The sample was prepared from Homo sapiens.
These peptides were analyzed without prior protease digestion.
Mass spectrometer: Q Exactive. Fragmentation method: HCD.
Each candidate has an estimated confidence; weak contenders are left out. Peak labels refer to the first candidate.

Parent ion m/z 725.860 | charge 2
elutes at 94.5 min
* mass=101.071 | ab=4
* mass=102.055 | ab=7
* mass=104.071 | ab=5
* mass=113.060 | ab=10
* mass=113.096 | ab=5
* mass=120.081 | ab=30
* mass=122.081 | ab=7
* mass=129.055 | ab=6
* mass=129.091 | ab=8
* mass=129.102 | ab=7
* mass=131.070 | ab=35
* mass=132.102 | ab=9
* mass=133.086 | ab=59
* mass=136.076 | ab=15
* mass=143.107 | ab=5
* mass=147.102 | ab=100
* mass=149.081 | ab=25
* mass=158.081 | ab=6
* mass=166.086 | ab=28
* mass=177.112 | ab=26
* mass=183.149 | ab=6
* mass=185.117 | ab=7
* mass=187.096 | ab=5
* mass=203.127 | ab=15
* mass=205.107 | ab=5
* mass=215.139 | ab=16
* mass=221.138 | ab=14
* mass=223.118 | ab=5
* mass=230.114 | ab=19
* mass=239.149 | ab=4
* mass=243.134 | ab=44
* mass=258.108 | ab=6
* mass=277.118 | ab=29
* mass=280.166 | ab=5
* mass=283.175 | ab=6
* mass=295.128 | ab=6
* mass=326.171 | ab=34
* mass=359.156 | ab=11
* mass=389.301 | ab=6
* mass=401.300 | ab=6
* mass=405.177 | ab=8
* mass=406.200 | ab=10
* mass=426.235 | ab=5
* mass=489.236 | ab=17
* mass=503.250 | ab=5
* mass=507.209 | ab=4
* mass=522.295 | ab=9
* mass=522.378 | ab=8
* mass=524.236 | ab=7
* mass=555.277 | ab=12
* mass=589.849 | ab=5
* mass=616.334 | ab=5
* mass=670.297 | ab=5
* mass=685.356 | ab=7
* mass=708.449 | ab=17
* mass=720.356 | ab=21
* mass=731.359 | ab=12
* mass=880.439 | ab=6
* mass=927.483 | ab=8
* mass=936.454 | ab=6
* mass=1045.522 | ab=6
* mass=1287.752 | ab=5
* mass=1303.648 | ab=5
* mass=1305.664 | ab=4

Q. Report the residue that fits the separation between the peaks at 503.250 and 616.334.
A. Peak-to-peak difference 113.084; matches leucine or isoleucine (L/I), residue mass 113.084.

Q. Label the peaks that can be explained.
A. 166.086 = y1 +F; 295.128 = y2 +E; 524.236 = y4 +TQ; 720.356 = y6 +PV; 1045.522 = y9 +PID; 243.134 = b2 +IE; 406.200 = b3 +Y; 503.250 = b4 +P; 616.334 = b5 +I; 731.359 = b6 +D; 927.483 = b8 +PV; 277.118 = y2-H2O; 405.177 = y3-H2O; 507.209 = y4-NH3; 215.139 = a2; 326.171 = int. PID; 359.156 = int. TQE; 426.235 = int. PVTQ; 489.236 = int. YPID; 522.295 = int. PIDPV; 555.277 = int. PVTQE; 101.071 = immonium Q; 102.055 = immonium E; 120.081 = immonium F; 136.076 = immonium Y

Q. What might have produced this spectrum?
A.
* IEYPIDPVTQEF (confidence 99%)

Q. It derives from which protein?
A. Lymphoid-specific helicase (HELLS, Q9NRZ9), residues 577 to 588.